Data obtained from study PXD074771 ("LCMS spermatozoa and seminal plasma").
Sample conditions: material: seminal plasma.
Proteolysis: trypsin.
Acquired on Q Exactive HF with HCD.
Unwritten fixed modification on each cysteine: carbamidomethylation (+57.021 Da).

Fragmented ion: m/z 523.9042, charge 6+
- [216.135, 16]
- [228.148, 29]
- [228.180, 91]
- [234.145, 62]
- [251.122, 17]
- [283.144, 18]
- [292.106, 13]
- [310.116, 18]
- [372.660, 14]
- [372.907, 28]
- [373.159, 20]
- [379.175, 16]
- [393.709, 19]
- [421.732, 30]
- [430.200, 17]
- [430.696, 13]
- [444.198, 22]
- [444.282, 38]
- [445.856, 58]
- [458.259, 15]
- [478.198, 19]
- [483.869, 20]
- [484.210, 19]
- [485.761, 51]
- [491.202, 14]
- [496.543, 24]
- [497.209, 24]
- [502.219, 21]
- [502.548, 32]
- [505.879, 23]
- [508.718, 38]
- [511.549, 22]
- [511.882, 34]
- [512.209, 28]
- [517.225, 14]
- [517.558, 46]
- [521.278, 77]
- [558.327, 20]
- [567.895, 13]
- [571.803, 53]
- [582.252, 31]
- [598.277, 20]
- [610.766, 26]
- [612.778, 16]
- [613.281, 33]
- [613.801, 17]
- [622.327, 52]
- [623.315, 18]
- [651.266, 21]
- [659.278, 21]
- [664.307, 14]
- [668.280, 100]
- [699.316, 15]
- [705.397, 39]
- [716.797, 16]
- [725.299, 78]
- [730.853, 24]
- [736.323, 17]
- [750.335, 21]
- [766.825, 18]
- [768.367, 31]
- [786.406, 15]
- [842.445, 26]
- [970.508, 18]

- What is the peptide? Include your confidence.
  GDHGFHVHEFGDNTQGCTTAGAHFNPLSK, 0.99

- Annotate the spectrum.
  234.145 is y2, 444.282 is y4, 558.327 is y5, 705.397 is y6, 842.445 is y7, 421.732 is y7²⁺, 970.508 is y9, 485.761 is y9²⁺, 521.278 is y10²⁺, 571.803 is y11²⁺, 622.327 is y12²⁺, 730.853 is y14²⁺, 310.116 is b3, 651.266 is b6, 750.335 is b7, 444.198 is b8²⁺, 508.718 is b9²⁺, 582.252 is b10²⁺, 610.766 is b11²⁺, 668.280 is b12²⁺, 445.856 is b12³⁺, 725.299 is b13²⁺, 483.869 is b13³⁺, 517.558 is b14³⁺, 216.135 is y2-H2O, 292.106 is b3-H2O, 659.278 is b12-H2O²⁺, 716.797 is b13-NH3²⁺, 766.825 is b14-H2O²⁺